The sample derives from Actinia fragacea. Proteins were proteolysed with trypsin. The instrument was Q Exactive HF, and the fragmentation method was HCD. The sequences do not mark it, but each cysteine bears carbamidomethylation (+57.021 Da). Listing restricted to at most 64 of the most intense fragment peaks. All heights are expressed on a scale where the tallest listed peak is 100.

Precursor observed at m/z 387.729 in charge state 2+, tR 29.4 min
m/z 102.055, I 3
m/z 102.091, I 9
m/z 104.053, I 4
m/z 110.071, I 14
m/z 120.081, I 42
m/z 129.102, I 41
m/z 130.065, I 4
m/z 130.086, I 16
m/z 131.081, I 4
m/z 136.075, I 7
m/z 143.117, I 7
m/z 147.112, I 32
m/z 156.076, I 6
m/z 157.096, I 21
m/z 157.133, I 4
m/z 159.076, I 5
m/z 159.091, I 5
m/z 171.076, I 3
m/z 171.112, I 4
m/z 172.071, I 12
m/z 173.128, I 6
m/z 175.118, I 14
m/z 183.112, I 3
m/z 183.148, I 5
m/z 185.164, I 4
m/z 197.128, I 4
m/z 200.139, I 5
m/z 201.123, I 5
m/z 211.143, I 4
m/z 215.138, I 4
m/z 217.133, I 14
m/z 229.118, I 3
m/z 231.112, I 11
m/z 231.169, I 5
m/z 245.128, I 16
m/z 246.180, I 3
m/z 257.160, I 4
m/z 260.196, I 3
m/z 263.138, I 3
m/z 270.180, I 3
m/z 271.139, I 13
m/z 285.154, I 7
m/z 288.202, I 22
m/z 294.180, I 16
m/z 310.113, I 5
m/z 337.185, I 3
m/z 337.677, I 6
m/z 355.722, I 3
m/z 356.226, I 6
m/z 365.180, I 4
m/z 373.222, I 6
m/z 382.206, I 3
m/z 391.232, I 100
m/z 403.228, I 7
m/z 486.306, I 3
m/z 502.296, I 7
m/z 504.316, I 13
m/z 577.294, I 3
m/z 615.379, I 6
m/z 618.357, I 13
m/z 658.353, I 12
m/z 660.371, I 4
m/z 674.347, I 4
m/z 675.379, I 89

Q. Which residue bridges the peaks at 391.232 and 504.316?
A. Here the gap is 113.084, a match for leucine or isoleucine (L/I) with its residue mass of 113.084.

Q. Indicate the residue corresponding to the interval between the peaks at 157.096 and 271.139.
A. Gap 114.043: asparagine (N), residue mass 114.043.

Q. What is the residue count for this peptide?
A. Residues: 7.

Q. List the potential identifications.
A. VGNLPFK
How sure: 0.99

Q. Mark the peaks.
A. 147.112 y1, 294.180 y2, 391.232 y3, 504.316 y4, 618.357 y5, 675.379 y6, 157.096 b2, 271.139 b3, 130.086 y1-NH3, 373.222 y3-H2O, 486.306 y4-H2O, 658.353 y6-NH3, 129.102 a2, 172.071 int(GN), 183.148 int(LP-CO), 211.143 int(LP), 217.133 int(PF-CO), 245.128 int(PF), 285.154 int(GNL), 382.206 int(GNLP), 120.081 imm F